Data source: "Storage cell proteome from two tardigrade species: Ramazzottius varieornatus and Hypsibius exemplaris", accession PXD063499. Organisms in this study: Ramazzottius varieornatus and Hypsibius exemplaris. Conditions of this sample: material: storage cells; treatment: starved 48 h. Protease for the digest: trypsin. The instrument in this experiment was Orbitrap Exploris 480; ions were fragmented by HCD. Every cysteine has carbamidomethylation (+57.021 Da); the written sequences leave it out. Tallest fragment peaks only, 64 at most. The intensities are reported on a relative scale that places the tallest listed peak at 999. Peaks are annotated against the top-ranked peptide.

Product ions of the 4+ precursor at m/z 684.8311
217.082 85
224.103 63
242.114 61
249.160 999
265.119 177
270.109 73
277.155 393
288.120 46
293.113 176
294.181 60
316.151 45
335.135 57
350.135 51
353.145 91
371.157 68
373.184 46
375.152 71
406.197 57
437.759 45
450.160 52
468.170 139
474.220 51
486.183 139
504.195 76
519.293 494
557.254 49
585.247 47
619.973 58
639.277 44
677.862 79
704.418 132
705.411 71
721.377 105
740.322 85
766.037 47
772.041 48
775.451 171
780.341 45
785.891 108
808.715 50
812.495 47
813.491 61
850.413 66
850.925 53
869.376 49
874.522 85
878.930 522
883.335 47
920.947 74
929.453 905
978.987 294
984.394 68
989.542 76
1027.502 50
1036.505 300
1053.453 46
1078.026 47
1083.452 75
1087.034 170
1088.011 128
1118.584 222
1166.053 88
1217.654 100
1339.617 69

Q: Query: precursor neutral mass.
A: The neutral mass is 2735.295 Da, from (m/z − 1.00728) × 4.

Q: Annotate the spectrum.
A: 294.18: y2 +FK, 519.29: y5 +PGA, 704.42: y7 +GK, 775.45: y8 +A, 874.52: y9 +V, 437.76: y9²⁺, 989.54: y10 +D, 1118.58: y11 +E, 1217.65: y12 +V, 677.86: y13²⁺ +H, 721.38: y14²⁺ +S, 785.89: y15²⁺ +E, 850.41: y16²⁺ +E, 878.93: y17²⁺ +G, 929.45: y18²⁺ +T, 619.97: y18³⁺, 978.99: y19²⁺ +V, 1036.51: y20²⁺ +D, 1087.03: y21²⁺ +T, 1166.05: y23²⁺ +GT, 277.16: b2 +IY, 406.20: b3 +E, 780.34: b7, 920.95: y18-NH3²⁺, 1027.50: y20-H2O²⁺, 1078.03: y21-H2O²⁺, 249.16: a2, 217.08: int. TD, 265.12: int. YE-CO, 270.11: int. EGT-H2O, 288.12: int. EGT, 293.11: int. YE, 316.15: int. TDV, 350.14: int. YEG, 375.15: int. GTTD

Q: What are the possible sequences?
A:
1. IYEGTTDVTGEESHVEDVAGKPGAFK | very strong

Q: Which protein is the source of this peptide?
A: Large ribosomal subunit protein uL18 (RvY_14502, A0A1D1VZZ3, Ramazzottius varieornatus), residues 137 to 162.

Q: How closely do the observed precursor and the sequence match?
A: The theoretical m/z is 684.8304, which gives an error of +1.0 ppm.